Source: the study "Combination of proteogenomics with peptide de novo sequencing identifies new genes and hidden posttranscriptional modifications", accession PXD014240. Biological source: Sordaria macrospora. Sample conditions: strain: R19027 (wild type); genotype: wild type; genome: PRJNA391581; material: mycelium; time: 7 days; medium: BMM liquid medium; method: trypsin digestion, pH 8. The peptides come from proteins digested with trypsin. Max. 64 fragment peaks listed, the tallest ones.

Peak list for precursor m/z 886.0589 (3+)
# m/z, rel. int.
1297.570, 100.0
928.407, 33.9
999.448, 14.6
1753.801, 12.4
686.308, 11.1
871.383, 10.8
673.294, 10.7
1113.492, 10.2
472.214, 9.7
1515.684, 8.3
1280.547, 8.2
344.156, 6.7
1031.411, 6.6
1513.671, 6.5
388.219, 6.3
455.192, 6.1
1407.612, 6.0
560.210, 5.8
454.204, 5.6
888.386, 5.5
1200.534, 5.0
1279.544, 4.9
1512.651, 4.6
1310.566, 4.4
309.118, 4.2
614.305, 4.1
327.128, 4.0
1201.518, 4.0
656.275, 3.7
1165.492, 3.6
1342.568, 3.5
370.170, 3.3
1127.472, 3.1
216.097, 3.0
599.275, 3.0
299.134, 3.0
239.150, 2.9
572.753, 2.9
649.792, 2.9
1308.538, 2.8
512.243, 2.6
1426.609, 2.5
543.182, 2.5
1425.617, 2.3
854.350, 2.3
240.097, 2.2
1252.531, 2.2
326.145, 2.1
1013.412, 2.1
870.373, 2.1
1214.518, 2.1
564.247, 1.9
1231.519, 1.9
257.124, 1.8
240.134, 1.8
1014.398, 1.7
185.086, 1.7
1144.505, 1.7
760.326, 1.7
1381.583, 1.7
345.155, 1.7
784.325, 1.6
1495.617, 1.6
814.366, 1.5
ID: QSQQPSM[Oxidation]NNLSQPSNAGGQSSSSYR (prob. 99%)
Formula: C104H166N36O44S
Share of listed intensity explained: 76%
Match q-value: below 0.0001
Protein's organism: Sordaria macrospora
Residues the ladder does not order: Q1-S2, P5-N9, S22-R25
Peak identities: y4 512.243 | y5 599.275 | y6 686.308 | y7 814.366 | y8 871.383 | y9 928.407 | y10 999.448 | y11 1113.492 | y12 1200.534 | y13 1297.570 | y14 1425.617 | y15 1512.651 | b2 216.097 | b3 344.156 | b4 472.214 | b9 1031.411 | b10 1144.505 | b11 1231.519 | y8-NH3 854.350 | y13-H2O 1279.544 | y13-NH3 1280.547 | y14-H2O 1407.612 | y15-NH3 1495.617 | b3-H2O 326.145 | b3-NH3 327.128 | b4-H2O 454.204 | b4-NH3 455.192 | b9-H2O 1013.412 | b9-NH3 1014.398 | b10-NH3 1127.472 | b11-NH3 1214.518 | b12-NH3 1342.568 | internal-QQ 257.124 | internal-PSN 299.134 | internal-PSNA 370.170 | internal-PSM[Oxidation]NN 560.210 | internal-PSM[Oxidation]NNL 673.294 | y14 13C 1426.609